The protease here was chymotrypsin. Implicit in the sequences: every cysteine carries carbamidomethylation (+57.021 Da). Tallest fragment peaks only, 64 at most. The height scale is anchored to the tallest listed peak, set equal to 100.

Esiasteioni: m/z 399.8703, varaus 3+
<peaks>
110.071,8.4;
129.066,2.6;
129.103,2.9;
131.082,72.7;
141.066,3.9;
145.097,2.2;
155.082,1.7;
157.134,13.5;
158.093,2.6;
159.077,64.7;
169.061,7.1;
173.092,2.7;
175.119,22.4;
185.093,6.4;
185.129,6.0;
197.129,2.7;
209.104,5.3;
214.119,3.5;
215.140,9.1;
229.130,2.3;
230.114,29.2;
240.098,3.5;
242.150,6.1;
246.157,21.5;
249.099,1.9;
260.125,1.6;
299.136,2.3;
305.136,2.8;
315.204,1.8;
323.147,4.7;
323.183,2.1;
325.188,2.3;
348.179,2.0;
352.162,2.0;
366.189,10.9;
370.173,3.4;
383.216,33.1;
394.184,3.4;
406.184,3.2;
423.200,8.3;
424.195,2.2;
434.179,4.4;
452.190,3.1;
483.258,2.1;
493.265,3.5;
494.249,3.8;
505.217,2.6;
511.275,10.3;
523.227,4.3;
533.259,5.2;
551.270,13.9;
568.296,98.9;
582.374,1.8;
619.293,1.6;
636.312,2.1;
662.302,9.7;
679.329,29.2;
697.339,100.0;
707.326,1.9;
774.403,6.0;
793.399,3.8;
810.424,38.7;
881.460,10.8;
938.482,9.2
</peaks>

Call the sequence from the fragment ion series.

Precursor at m/z 399.8703 and 3+, hence neutral mass 1196.589 Da.

y series, read from the C-terminus, starting from water plus a proton (19.018):
y1 175.119: +156.101 = R
y2 246.157: +71.038 = A
y3 383.216: +137.059 = H
y4 511.275: +128.059 = Q
y5 568.296: +57.021 = G
y6 697.339: +129.043 = E
y7 810.424: +113.085 = L/I
y8 881.460: +71.036 = A
y9 938.482: +57.022 = G
How far from the last y ion to MH+? 259.11 = a gap that could be C(+57.02) + V, or M + Q

b series, read from the N-terminus, beginning at a proton (1.007):
b2 159.077: +158.070 = a gap that could be A + S, or G + T
b3 260.125: +101.048 = T

That gives (158.070 Da)TGALEGQHAR; these steps do not settle the rest. Mass does not tell L from I, so L stands for either.

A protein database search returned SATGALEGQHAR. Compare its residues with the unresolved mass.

SA accounts for the 158.070 gap (calc. 158.069).
The peptide's calculated mass is 1196.590 Da.

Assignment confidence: 0.99
Annotated peaks:
m/z 110.071: imm. H
m/z 129.066: int GA
m/z 131.082: a2
m/z 141.066: b2-H2O
m/z 145.097: int AT-CO
m/z 155.082: int AT-H2O
m/z 157.134: int AL-CO
m/z 158.093: y1-NH3
m/z 159.077: b2
m/z 173.092: int AT
m/z 175.119: y1
m/z 185.129: int AL
m/z 209.104: int HA
m/z 229.130: y2-NH3
m/z 230.114: int ATG
m/z 242.150: int GAL
m/z 246.157: y2
m/z 260.125: b3
m/z 299.136: b4-H2O
m/z 323.147: int GQH
m/z 366.189: y3-NH3
m/z 370.173: b5-H2O
m/z 383.216: y3
m/z 394.184: int GQHA
m/z 452.190: int EGQH
m/z 483.258: b6-H2O
m/z 493.265: y4-H2O
m/z 494.249: y4-NH3
m/z 511.275: y4
m/z 551.270: y5-NH3
m/z 568.296: y5
m/z 679.329: y6-H2O
m/z 697.339: y6
m/z 793.399: y7-NH3
m/z 810.424: y7
m/z 881.460: y8
m/z 938.482: y9